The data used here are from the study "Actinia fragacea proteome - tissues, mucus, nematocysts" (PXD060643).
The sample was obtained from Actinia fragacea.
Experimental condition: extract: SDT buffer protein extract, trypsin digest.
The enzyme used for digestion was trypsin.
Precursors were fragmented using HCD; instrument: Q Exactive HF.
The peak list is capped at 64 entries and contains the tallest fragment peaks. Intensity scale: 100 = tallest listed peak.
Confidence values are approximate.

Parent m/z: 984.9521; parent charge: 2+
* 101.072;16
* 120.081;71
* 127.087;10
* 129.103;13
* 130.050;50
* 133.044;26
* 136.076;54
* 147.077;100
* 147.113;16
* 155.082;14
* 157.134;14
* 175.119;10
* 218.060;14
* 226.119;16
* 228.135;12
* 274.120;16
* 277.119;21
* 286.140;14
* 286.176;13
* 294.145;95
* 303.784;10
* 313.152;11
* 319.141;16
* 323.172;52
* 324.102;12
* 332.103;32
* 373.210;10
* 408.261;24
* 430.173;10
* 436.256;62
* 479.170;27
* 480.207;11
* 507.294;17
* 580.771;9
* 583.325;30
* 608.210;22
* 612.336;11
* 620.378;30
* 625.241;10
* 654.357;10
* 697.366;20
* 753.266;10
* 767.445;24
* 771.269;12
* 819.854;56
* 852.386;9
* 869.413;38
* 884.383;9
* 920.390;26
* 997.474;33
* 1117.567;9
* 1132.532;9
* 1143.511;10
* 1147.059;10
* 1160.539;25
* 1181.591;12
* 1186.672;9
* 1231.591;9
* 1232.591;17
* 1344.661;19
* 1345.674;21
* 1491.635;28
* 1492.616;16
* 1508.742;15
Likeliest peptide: ALPPQIFNGDQYC[Carbamidomethyl]GNFQ, probability 90%
Mods: carbamidomethylation on C13 | Molecular formula: C88H125N23O27S | Calculated monoisotopic mass: 1967.8836 Da | Mass error: +3.1 ppm | Share of listed intensity explained: 58% | Cleavages seen: 7 of 16 | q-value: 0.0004 | Order taken from the database: A1-Q5, N8-Q11, C13-N15
Marked peaks:
  101.072 immonium Q
  120.081 immonium F
  130.050 y1-NH3+
  133.044 immonium C(cam)
  136.076 immonium Y
  147.077 y1+
  157.134 a2+
  277.119 y2-NH3+
  294.145 y2+
  319.141 FNG internal
  323.172 PPQ internal
  332.103 C[Carbamidomethyl]GN internal
  436.256 LPPQ internal
  479.170 C[Carbamidomethyl]GNF internal
  507.294 b5+
  583.325 PPQIF internal
  608.210 y5-NH3+
  620.378 b6+
  625.241 y5+
  697.366 PPQIFN internal
  767.445 b7+
  1181.591 b11+
  1344.661 b12+
  1345.674 b12+ isotope